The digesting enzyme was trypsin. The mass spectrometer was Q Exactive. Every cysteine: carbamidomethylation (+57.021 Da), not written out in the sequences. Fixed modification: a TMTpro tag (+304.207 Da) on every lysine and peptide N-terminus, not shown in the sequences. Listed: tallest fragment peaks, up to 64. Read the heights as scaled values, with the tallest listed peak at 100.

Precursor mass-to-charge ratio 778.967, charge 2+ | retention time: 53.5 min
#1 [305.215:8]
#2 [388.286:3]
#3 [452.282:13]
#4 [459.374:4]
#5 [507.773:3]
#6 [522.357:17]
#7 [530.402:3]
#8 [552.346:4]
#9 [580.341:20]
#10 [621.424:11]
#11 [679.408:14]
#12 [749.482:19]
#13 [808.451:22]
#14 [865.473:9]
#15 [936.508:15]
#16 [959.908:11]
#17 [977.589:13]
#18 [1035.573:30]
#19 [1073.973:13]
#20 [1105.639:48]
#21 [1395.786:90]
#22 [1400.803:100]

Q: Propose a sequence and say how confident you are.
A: FGAVEGAVAK - very strong, 99%

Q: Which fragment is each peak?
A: [(522.357, "y2 +AK"), (621.424, "y3 +V"), (749.482, "y5 +GA"), (977.589, "y7 +VE"), (452.282, "b1 +F"), (580.341, "b3 +GA"), (679.408, "b4 +V"), (808.451, "b5 +E"), (865.473, "b6 +G"), (936.508, "b7 +A"), (1035.573, "b8 +V"), (552.346, "a3"), (305.215, "intact tag")]

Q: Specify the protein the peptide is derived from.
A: Prostaglandin E synthase 2 (PTGES2, Q9H7Z7), residues 270 to 279.

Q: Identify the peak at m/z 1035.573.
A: m/z 1035.573 corresponds to b8, i.e. the first 8 residues (FGAVEGAV), charge 1+.

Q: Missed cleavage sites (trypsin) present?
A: It has none.

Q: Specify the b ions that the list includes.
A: b1, b3, b4, b5, b6, b7 and b8.